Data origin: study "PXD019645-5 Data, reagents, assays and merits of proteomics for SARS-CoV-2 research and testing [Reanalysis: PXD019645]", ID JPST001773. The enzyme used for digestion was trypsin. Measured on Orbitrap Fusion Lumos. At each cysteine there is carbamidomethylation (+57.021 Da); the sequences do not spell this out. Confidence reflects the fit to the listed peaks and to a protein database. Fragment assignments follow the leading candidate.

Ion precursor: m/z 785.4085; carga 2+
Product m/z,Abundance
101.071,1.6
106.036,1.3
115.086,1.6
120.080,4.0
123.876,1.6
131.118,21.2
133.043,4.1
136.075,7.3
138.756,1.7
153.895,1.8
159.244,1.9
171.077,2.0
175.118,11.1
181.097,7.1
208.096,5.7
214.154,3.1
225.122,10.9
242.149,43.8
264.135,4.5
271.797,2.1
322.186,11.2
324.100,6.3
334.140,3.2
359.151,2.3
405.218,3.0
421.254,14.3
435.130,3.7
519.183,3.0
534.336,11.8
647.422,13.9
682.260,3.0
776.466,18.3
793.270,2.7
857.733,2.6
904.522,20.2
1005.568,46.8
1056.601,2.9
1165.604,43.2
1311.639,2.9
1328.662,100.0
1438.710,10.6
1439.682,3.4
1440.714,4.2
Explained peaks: 101.071 imm. Q, 120.080 imm. F, 133.043 imm. C(cam), 136.075 imm. Y, 175.118 y1, 214.154 a2, 225.122 b2-NH3, 242.149 b2, 322.186 y2, 324.100 internal YC, 421.254 y3, 519.183 internal CTQE, 534.336 y4, 647.422 y5, 776.466 y6, 904.522 y7, 1005.568 y8, 1165.604 y9, 1311.639 y10-NH3, 1328.662 y10, 1438.710 y11-H2O, 1439.682 y11-NH3
Match: IQYCTQEIIVFR (0.99)
Modifications: only the fixed ones | Error: +0.2 ppm | Stretches of unproven order: I1-Q2